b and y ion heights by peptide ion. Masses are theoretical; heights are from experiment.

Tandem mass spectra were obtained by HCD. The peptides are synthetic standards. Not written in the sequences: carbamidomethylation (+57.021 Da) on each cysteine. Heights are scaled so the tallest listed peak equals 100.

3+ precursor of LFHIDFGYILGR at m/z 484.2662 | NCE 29
173.116,3 [y3++];
175.119,9 [y1+];
229.658,7 [y4++];
232.140,29 [y2+];
311.190,2 [y5++];
313.668,2 [b5++];
345.224,100 [y3+];
398.219,13 [b3+];
415.713,2 [b7++];
458.309,63 [y4+];
497.245,2 [b8++];
511.303,5 [b4+];
595.819,1 [y10++];
621.372,14 [y5+];
626.330,10 [b5+];
669.354,1 [y11++];
678.393,8 [y6+];
773.398,5 [b6+];
825.462,1 [y7+];
830.420,37 [b7+];
940.489,1 [y8+];
993.483,33 [b8+];
1053.573,1 [y9+];
1106.567,5 [b9+]

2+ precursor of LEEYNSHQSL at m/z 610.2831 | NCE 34
110.071,12 [Imm-H];
132.102,9 [y1+];
219.134,10 [y2+];
243.134,100 [b2+];
347.193,8 [y3+];
372.177,19 [b3+];
424.698,2 [y7++];
484.251,31 [y4+];
571.283,21 [y5+];
649.283,3 [b5+];
685.326,25 [y6+];
736.315,1 [b6+];
848.390,33 [y7+];
873.374,3 [b7+];
977.432,42 [y8+];
1001.432,2 [b8+];
1088.464,10 [b9+];
1106.475,23 [y9+]

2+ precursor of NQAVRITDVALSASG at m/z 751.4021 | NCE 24
163.071,21 [y2+];
234.108,11 [y3+];
243.109,13 [b2+];
314.146,6 [b3+];
321.140,20 [y4+];
413.214,3 [b4+];
434.225,14 [y5+];
449.741,12 [b8++];
499.275,43 [b9++];
505.262,13 [y6+];
534.793,100 [b10++];
569.315,18 [b5+];
591.336,41 [b11++];
604.330,3 [y7+];
634.852,34 [b12++];
670.370,5 [b13++];
682.399,7 [b6+];
713.886,17 [b14++];
719.357,2 [y8+];
783.447,9 [b7+];
898.474,17 [b8+];
997.543,39 [b9+];
1068.580,58 [b10+];
1089.590,2 [y11+];
1181.664,45 [b11+];
1188.658,2 [y12+];
1259.695,3 [y13+];
1268.696,11 [b12+];
1339.733,3 [b13+]